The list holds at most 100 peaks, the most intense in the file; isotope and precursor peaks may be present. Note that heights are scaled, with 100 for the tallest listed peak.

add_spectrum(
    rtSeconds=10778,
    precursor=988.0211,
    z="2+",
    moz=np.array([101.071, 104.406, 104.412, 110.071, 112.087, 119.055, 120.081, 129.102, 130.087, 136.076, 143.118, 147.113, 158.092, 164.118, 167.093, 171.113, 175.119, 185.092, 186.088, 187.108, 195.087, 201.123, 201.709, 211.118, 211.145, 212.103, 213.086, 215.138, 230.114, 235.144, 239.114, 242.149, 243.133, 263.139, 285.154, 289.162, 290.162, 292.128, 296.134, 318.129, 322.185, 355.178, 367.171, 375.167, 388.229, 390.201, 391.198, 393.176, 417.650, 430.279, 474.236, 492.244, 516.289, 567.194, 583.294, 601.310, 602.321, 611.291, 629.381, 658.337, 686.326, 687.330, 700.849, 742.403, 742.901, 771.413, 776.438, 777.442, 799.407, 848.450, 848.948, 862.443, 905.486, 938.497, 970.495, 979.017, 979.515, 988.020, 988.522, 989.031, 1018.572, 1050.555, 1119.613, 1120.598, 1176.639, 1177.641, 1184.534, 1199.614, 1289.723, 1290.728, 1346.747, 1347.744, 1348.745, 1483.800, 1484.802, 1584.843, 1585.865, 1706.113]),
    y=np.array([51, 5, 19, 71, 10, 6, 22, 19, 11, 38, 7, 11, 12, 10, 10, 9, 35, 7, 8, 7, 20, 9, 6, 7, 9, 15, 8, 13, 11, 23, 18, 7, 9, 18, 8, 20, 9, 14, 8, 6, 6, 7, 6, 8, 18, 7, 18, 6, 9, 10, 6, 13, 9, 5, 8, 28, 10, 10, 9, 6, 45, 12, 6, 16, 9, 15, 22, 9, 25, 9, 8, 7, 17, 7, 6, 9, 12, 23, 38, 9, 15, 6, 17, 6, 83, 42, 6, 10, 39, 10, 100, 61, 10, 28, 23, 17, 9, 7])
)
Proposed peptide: VYQTHGIGTLEFLQVGGR
Probability correct: 0.99
Modified residues: none | Chemical formula: C89H139N25O26 | Theoretical neutral mass: 1974.0323 Da | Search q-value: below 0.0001 | From protein: Periplasmic-binding protein domain protein (L490_1966, A0ABR4RDQ4) | Order not shown by the fragments: none
Fragment ions: 1346.75 y13+; 1176.64 y11+; 110.07 immonium H; 1347.74 y13+ iso1; 101.07 immonium Q; 686.33 b6+; 1177.64 y11+ iso1; 1289.72 y12+; 988.52 precursor++ iso1; 136.08 immonium Y; 175.12 y1+; 1483.80 y14+; 799.41 b7+; 988.02 precursor++; 1484.80 y14+ iso1; 235.14 a2+; 120.08 immonium F; 776.44 y7+; 289.16 y3+; 195.09 HG internal; 391.20 b3+; 239.11 TH internal; 263.14 b2+; 388.23 y4+; 1119.61 y10+; 905.49 y8+; 1584.84 y15+; 742.40 y14++; 771.41 a7+; 212.10 QT-H2O internal; 1018.57 y9+; 292.13 YQ internal; 215.14 TL internal; 492.24 b4+; 687.33 b6+ iso1; 158.09 y1-NH3+; 979.52 precursor-H2O++ iso1; 230.11 QT internal; 1348.75 y13+ iso2; 112.09 immonium R-NH3; 1199.61 b11+; 1290.73 y12+ iso1; 611.29 b5-H2O+; 167.09 HG-CO internal; 516.29 y5+; 742.90 y14++ iso1; 979.02 precursor-H2O++; 243.13 LE internal; 848.45 y16-NH3++; 989.03 precursor++ iso2; 629.38 y6+; 171.11 GI internal; 777.44 y7+ iso1; 375.17 YQT-H2O internal; 285.15 QVG internal; 848.95 y16-NH3++ iso1; 296.13 THG internal; 938.50 y17++; 211.12 TH-CO internal; 143.12 GI-CO internal; 390.20 LEF internal; 242.15 LQ internal; 367.17 QTH internal; 474.24 b4-H2O+; 393.18 YQT internal

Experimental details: The sample comes from Bordetella bronchiseptica. Sample details: material: cells; medium: Stainer-Scholte medium. The digesting enzyme was trypsin. Analysis was carried out on Q Exactive.